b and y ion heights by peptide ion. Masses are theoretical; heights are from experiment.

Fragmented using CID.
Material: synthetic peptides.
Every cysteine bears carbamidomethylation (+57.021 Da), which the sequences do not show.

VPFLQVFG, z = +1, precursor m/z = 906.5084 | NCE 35
	344.197: I = 20 = b3+
	450.235: I = 40 = y4+
	457.281: I = 70 = b4+
	563.319: I = 30 = y5+
	585.340: I = 530 = b5+
	684.408: I = 1000 = b6+
	807.440: I = 40 = y7+
	831.476: I = 610 = b7+

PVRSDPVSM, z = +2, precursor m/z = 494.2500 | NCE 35
	150.058: I = 80 = y1+
	197.128: I = 30 = b2+
	237.090: I = 570 = y2+
	278.148: I = 10 = b5++
	326.674: I = 60 = b6++
	353.230: I = 30 = b3+
	376.208: I = 200 = b7++
	419.725: I = 540 = b8++
	433.212: I = 130 = y4+
	440.262: I = 20 = b4+
	555.289: I = 240 = b5+
	635.271: I = 10 = y6+
	652.341: I = 50 = b6+
	751.410: I = 1000 = b7+
	791.372: I = 30 = y7+
	838.442: I = 140 = b8+

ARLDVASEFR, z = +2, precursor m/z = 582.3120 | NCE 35
	175.119: I = 50 = y1+
	228.146: I = 60 = b2+
	305.153: I = 120 = y5++
	322.187: I = 960 = y2+
	341.230: I = 20 = b3+
	412.201: I = 20 = y7++
	421.722: I = 20 = b8++
	451.230: I = 20 = y3+
	456.257: I = 510 = b4+
	495.256: I = 10 = b9++
	538.262: I = 150 = y4+
	546.793: I = 20 = y9++
	555.325: I = 90 = b5+
	609.299: I = 130 = y5+
	626.362: I = 70 = b6+
	708.367: I = 510 = y6+
	713.394: I = 70 = b7+
	823.394: I = 90 = y7+
	842.437: I = 1000 = b8+
	936.479: I = 180 = y8+
	989.505: I = 80 = b9+

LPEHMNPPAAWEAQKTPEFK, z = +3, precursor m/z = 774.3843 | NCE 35
	239.126: I = 10 = b4++
	294.181: I = 320 = y2+
	304.647: I = 10 = b5++
	340.187: I = 30 = b3+
	410.195: I = 50 = b7++
	423.224: I = 10 = y3+
	439.243: I = 20 = y7++
	458.721: I = 20 = b8++
	474.761: I = 70 = y8++
	477.246: I = 80 = b4+
	494.239: I = 50 = b9++
	520.277: I = 350 = y4+
	529.758: I = 60 = b10++
	539.282: I = 60 = y9++
	608.286: I = 170 = b5+
	621.324: I = 300 = y5+
	622.798: I = 200 = b11++
	632.322: I = 70 = y10++
	667.841: I = 70 = y11++
	687.319: I = 150 = b12++
	722.329: I = 480 = b6+
	749.419: I = 200 = y6+
	751.886: I = 110 = y13++
	786.867: I = 40 = b14++
	800.412: I = 1000 = y14++
	819.382: I = 30 = b7+
	850.914: I = 140 = b15++
	857.433: I = 640 = y15++
	877.478: I = 300 = y7+
	901.438: I = 360 = b16++
	916.435: I = 20 = b8+
	922.954: I = 420 = y16++
	948.515: I = 250 = y8+
	949.965: I = 160 = b17++
	987.472: I = 100 = b9+
	991.483: I = 310 = y17++
	1014.486: I = 900 = b18++
	1056.004: I = 170 = y18++
	1058.509: I = 260 = b10+
	1077.557: I = 130 = y9+
	1088.020: I = 180 = b19++
	1104.531: I = 40 = y19++
	1244.588: I = 70 = b11+
	1263.637: I = 60 = y10+
	1334.674: I = 30 = y11+
	1373.631: I = 60 = b12+
	1405.711: I = 10 = y12+
	1444.668: I = 40 = b13+
	1572.726: I = 40 = b14+

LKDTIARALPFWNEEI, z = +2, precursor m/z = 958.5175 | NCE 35
	357.213: I = 10 = b3+
	504.230: I = 20 = y4+
	571.345: I = 20 = b5+
	642.382: I = 10 = b6+
	690.309: I = 40 = y5+
	706.906: I = 40 = b12++
	729.891: I = 10 = y12++
	763.928: I = 20 = b13++
	798.483: I = 60 = b7+
	828.449: I = 230 = b14++
	837.378: I = 20 = y6+
	869.520: I = 90 = b8+
	892.970: I = 480 = b15++
	901.975: I = 80 = y15++
	934.430: I = 710 = y7+
	982.604: I = 1000 = b9+
	1047.515: I = 60 = y8+
	1079.657: I = 30 = b10+
	1226.726: I = 100 = b11+
	1274.653: I = 30 = y10+
	1345.690: I = 40 = y11+
	1412.805: I = 110 = b12+
	1526.848: I = 10 = b13+
	1559.822: I = 20 = y13+
	1674.849: I = 20 = y14+